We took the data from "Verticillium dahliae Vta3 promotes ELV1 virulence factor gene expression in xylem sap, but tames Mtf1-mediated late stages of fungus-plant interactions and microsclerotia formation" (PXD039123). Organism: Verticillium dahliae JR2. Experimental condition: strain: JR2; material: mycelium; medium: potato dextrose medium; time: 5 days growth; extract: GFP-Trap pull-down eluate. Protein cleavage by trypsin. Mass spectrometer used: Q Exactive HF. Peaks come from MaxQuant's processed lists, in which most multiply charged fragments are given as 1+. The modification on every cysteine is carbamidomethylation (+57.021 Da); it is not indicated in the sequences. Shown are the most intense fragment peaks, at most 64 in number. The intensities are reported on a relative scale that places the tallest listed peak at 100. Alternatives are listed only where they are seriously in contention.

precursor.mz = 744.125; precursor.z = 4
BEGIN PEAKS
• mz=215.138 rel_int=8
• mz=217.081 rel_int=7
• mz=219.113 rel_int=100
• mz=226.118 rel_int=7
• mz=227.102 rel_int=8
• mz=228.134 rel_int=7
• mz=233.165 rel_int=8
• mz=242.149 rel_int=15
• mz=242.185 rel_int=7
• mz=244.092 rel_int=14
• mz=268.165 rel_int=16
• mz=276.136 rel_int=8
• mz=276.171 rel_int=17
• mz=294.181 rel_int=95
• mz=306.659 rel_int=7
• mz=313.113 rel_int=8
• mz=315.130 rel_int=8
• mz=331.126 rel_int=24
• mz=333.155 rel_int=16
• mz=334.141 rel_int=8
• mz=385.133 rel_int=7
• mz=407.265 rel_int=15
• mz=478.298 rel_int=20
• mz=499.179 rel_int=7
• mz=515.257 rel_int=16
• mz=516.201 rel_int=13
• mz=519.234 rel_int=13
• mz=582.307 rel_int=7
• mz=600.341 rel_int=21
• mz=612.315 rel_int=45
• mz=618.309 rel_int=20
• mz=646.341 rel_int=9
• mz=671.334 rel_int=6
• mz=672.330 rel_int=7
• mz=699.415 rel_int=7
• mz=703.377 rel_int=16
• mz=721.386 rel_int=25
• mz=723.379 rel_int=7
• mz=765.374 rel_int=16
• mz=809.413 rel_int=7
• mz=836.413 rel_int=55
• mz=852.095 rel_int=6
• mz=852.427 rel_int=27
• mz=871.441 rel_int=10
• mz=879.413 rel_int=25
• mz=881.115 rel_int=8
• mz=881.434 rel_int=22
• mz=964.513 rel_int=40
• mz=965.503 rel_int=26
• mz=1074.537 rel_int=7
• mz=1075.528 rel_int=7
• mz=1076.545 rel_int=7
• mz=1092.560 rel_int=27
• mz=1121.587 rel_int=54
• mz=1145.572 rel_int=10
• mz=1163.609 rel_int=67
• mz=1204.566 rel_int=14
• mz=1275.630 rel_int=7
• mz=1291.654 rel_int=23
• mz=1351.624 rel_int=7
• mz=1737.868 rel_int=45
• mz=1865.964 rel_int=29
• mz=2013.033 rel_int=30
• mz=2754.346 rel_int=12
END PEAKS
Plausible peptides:
1) FANSENANLFKDAFLQAQKDNEALFK (very strong)
Modified residues: none
Calculated mass: 2972.4668 Da
Backbone bonds with an ion: 16 of 25
Precursor neutral mass: 2972.471 Da
Order not fixed by the main ion series: F1-A2, E5-L9, A13-L15, N21-E22, F25-K26
Annotated peaks: 294.181 -> y2 | 407.265 -> y3 | 478.298 -> y4 | 721.386 -> y6 | 836.413 -> y7 | 964.513 -> y8 | 1092.560 -> y9 | 1163.609 -> y10 | 582.307 -> y10++ | 1291.654 -> y11 | 646.341 -> y11++ | 1737.868 -> y15 | 1865.964 -> y16 | 2013.033 -> y17 | 852.095 -> y22+++ | 881.115 -> y23+++ | 219.113 -> b2 | 333.155 -> b3 | 1351.624 -> b12 | 276.171 -> y2-H2O | 703.377 -> y6-H2O | 1074.537 -> y9-H2O | 1075.528 -> y9-NH3 | 1145.572 -> y10-H2O | 217.081 -> internal SE | 228.134 -> internal NL | 242.149 -> internal LQ | 244.092 -> internal EN | 313.113 -> internal NSE-H2O | 315.130 -> internal ENA | 331.126 -> internal NSE | 334.141 -> internal DAF